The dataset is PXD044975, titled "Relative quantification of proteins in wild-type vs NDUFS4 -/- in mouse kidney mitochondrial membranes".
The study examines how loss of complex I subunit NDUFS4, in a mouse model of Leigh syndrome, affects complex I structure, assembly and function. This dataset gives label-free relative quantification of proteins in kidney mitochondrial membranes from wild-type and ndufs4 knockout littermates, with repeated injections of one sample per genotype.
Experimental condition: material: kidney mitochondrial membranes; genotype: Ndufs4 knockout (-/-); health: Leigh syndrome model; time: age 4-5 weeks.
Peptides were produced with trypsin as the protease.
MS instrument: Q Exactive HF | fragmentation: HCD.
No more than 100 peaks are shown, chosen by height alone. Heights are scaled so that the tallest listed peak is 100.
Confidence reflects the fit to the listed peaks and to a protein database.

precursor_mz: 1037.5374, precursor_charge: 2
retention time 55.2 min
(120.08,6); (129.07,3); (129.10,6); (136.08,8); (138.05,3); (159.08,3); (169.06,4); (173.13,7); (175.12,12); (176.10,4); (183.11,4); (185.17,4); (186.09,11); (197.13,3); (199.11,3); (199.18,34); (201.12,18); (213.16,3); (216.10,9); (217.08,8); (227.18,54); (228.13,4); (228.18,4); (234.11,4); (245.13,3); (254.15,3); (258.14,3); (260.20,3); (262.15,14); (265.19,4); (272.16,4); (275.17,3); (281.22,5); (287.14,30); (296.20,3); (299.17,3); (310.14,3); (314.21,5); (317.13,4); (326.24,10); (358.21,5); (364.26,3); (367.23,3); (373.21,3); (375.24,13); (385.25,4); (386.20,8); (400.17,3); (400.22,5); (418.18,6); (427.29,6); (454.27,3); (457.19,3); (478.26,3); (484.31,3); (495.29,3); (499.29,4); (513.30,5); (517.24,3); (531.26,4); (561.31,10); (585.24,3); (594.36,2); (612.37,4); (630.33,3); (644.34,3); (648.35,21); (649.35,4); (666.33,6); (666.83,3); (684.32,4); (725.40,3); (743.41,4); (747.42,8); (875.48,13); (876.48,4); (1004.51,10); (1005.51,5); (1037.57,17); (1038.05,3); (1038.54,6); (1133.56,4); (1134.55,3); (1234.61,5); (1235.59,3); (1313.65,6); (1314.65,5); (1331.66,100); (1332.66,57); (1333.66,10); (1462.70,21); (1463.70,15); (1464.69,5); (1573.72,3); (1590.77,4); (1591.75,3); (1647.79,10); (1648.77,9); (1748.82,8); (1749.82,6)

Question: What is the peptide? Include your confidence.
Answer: {"LLVTGQMPTEEQVSWLSR": 0.99}

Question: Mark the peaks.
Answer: internal-TG 159.08, internal-VT-CO 173.13, y1 175.12, internal-VT-H2O 183.11, internal-LV-CO 185.17, internal-GQ 186.09, internal-PT 199.11, a2 199.18, internal-VT 201.12, internal-LV 213.16, b2 227.18, internal-QV 228.13, b2 M+1 228.18, internal-VTG 258.14, y2 262.15, internal-TGQ 287.14, internal-LVT-H2O 296.20, internal-LVT 314.21, internal-GQM 317.13, b3 326.24, y3-NH3 358.21, y3 375.24, internal-VTGQ 386.20, internal-TGQM 418.18, b4 427.29, internal-PTEE 457.19, b5 484.31, y4 561.31, b6-H2O 594.36, b6 612.37, y5 648.35, y5 M+1 649.35, y11²⁺ 666.33, y11²⁺ M+1 666.83, internal-PTEEQV 684.32, b7-H2O 725.40, b7 743.41, y6 747.42, y7 875.48, y7 M+1 876.48, y8 1004.51, y8 M+1 1005.51, y9 1133.56, y10 1234.61, y11-H2O 1313.65, y11-H2O M+1 1314.65, y11 1331.66, y11 M+1 1332.66, y11 M+2 1333.66, y12 1462.70, y12 M+1 1463.70, y12 M+2 1464.69, y13-NH3 1573.72, y13 1590.77, y14 1647.79, y15 1748.82, y15 M+1 1749.82

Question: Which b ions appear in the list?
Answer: b2, b3, b4, b5, b6 and b7.

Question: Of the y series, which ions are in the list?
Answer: y1, y2, y3, y4, y5, y6, y7, y8, y9, y10, y11, y12, y13, y14 and y15.